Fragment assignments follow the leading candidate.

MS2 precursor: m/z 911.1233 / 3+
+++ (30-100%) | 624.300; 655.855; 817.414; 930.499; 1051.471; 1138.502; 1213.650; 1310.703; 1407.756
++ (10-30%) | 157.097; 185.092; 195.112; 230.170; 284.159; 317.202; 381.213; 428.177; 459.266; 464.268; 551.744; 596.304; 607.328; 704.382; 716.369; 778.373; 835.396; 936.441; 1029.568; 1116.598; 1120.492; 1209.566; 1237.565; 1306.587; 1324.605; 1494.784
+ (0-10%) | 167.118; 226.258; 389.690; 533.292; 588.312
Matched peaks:
- int. SP-CO, 157.097
- int. PP-CO, 167.118
- int. SP, 185.092
- int. PP, 195.112
- cleaved tag, 230.170
- int. VSP, 284.159
- b1, 317.202
- int. VSPP, 381.213
- int. PGGTD, 428.177
- y4, 459.266
- b2, 464.268
- y5, 588.312
- a3, 596.304
- y11^2+, 607.328
- b3, 624.300
- y12^2+, 655.855
- y13^2+, 704.382
- y6, 716.369
- b5, 778.373
- y7, 817.414
- b6, 835.396
- y8, 930.499
- b7, 936.441
- y9, 1029.568
- b8, 1051.471
- y10, 1116.598
- b9-H2O, 1120.492
- b9, 1138.502
- y11, 1213.650
- b10, 1237.565
- b11-H2O, 1306.587
- y12, 1310.703
- b11, 1324.605
- y13, 1407.756
- y14, 1494.784
First choice: [+229.1629]-SFC[+57.0215]PGGTDSVSPPPSVITQENLGR
Certainty: 0.99
Mass error: -0.2 ppm | Intensity explained: 95% | Protein match: (E3-independent) E2 ubiquitin-conjugating enzyme (UBE2O, Q9C0C9) | Location: 312-335 | Measured neutral mass: 2730.348 Da

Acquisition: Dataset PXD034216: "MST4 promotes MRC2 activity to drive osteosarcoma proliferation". The biological source of the sample is Homo sapiens. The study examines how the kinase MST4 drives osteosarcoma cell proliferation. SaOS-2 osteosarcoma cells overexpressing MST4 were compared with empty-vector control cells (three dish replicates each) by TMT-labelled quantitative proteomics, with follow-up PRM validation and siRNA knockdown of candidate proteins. Conditions of this sample: strain: SaOS-2; material: osteosarcoma cells; tmt mix: MST4 overexpression and empty vector control, three replicates each. The protein sample was treated with trypsin for digestion. Run on Orbitrap Fusion, fragmented with HCD.